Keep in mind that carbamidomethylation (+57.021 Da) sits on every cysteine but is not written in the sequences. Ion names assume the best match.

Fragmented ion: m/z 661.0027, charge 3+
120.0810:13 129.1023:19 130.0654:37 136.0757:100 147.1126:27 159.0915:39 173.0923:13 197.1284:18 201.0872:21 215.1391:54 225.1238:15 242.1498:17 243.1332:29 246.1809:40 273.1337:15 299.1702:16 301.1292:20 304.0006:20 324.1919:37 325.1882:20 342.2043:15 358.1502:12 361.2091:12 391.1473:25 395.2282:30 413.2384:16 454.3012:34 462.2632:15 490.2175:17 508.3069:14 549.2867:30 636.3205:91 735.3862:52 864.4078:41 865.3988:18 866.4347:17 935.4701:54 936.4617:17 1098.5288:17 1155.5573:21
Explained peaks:
129.10 y1-H2O
136.08 imm(Y)
147.11 y1
159.09 imm(W)
173.09 int(AE-CO)
201.09 int(AE)
215.14 a2
225.12 b2-H2O
243.13 b2
246.18 y2
273.13 int(NW-CO)
299.17 int(AIN)
301.13 int(NW)
324.19 b3-H2O
342.20 b3
358.15 int(NWG)
361.21 y3
391.15 int(SSTD)
395.23 b4-H2O
413.24 b4
508.31 b5-H2O
549.29 y5
636.32 y6
735.39 y7
866.43 b8-NH3
935.47 y9
1098.53 y10
1155.56 y11
Proposed peptide: ELVAINWGYAEVSSTDVK
How sure: very high
Alternative assignments: none
Monoisotopic mass: 1979.9840 Da | Precursor error: +1.1 ppm | Intensity explained: 76% | Bonds covered: 12 of 17 | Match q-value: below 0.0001 | Protein: ATP synthase epsilon chain (atpC, A0AAI8QHB2) | Location: 60-77 | Measured neutral mass: 1979.986 Da | Order not shown by the fragments: E1-L2, I5-W7, A10-E11, S14-T15

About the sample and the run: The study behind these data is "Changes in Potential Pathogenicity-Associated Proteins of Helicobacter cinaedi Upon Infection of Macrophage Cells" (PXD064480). Sample origin: Helicobacter cinaedi CCUG 18818 = ATCC BAA-847. Sample conditions: strain: ATCC BAA-847. Cleavage enzyme: trypsin. Data acquired on Q Exactive HF.